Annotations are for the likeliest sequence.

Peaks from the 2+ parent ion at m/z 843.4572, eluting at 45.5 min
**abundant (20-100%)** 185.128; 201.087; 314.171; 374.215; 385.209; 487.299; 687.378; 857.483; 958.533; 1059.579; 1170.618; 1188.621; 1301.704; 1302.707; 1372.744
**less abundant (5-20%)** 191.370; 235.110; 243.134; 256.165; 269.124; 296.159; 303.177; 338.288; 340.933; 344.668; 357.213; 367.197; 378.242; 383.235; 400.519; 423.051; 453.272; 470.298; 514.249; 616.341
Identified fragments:
- 185.128: b2
- 201.087: internal-EA
- 243.134: internal-LE
- 296.159: b3-H2O
- 303.177: y2
- 314.171: b3
- 357.213: a4
- 367.197: b4-H2O
- 374.215: y3
- 385.209: b4
- 487.299: y4
- 616.341: y5
- 687.378: y6
- 857.483: y8
- 958.533: y9
- 1059.579: y10
- 1170.618: y11-H2O
- 1188.621: y11
- 1301.704: y12
- 1302.707: y12 13C
- 1372.744: y13
Rank 1: ALEALETTGLAELAQR
How sure: 0.99
Other contenders: none found
Formula: C72H124N20O26
Calculated mass: 1684.8996 Da
Precursor error: +0.2 ppm
Bonds covered: 12 of 15
Organism: Chlorobaculum tepidum

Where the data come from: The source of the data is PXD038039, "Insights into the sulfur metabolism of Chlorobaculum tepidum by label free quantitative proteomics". Taxon: Chlorobaculum tepidum TLS. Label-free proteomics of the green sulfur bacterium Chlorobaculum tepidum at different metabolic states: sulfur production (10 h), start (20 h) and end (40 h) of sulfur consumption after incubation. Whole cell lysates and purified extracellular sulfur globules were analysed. Recorded for this sample: material: extracellular sulfur globules; time: 20 hours post incubation. Digestion of the proteins employed trypsin. Fragmentation used: HCD.